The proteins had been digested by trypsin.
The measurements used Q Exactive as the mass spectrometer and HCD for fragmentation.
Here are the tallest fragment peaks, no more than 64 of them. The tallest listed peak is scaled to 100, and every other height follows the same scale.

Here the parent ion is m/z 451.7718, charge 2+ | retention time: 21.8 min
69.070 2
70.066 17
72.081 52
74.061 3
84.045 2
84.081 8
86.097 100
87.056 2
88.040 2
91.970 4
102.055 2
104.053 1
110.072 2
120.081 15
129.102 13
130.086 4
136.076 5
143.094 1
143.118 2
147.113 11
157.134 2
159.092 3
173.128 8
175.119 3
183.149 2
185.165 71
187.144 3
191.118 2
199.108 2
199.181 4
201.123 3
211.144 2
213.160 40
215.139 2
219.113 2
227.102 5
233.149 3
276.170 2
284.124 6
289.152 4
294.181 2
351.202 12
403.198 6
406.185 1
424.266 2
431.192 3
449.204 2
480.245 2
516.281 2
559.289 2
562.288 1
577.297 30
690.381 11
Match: VIIPEGFK (prob. 0.99)
Matched intensity: 85%
Cleavages seen: 6 of 7
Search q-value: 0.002
Measured neutral mass: 901.529 Da
Ions assigned: imm(P) 70.066 | imm(V) 72.081 | imm(E-H2O) 84.045 | imm(K-NH3) 84.081 | imm(L/I) 86.097 | imm(E) 102.055 | imm(F) 120.081 | y(1)-H2O 129.102 | y(1)-NH3 130.086 | y(1) 147.113 | internal-IP-CO 183.149 | a(2) 185.165 | internal-PE-CO 199.108 | internal-IP 211.144 | b(2) 213.160 | internal-PE 227.102 | y(2)-H2O 276.170 | internal-PEG 284.124 | y(5)++ 289.152 | y(2) 294.181 | y(3) 351.202 | internal-PEGF 431.192 | y(4) 480.245 | y(5)-H2O 559.289 | y(5) 577.297 | y(6) 690.381